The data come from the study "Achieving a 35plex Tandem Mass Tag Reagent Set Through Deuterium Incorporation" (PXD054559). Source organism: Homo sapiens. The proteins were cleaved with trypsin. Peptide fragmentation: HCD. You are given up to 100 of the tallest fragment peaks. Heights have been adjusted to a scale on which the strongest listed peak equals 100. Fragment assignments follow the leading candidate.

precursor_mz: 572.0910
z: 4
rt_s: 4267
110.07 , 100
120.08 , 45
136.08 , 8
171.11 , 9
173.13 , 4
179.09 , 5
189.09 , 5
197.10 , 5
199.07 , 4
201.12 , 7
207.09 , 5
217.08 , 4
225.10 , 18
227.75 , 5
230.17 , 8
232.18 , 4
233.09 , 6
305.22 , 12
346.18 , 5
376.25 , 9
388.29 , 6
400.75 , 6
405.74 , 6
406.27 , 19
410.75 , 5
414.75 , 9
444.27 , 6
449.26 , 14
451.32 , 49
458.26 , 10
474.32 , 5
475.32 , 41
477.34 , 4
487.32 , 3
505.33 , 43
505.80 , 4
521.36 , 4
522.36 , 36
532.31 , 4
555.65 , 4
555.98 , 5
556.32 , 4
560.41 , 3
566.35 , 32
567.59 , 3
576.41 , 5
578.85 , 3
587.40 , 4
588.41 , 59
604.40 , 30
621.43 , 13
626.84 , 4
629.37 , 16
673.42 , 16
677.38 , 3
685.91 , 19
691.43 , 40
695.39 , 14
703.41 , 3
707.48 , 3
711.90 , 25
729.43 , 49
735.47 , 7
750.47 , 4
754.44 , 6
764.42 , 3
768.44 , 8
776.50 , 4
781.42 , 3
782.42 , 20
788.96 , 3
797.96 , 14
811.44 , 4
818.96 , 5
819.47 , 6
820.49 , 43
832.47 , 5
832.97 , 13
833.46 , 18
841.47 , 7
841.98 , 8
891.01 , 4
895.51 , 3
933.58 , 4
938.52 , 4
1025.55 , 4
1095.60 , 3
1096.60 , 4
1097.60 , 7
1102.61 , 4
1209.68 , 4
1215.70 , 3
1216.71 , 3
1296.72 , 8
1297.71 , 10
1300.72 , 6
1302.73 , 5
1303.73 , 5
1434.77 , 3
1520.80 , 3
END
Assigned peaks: -
Peptide call: unassigned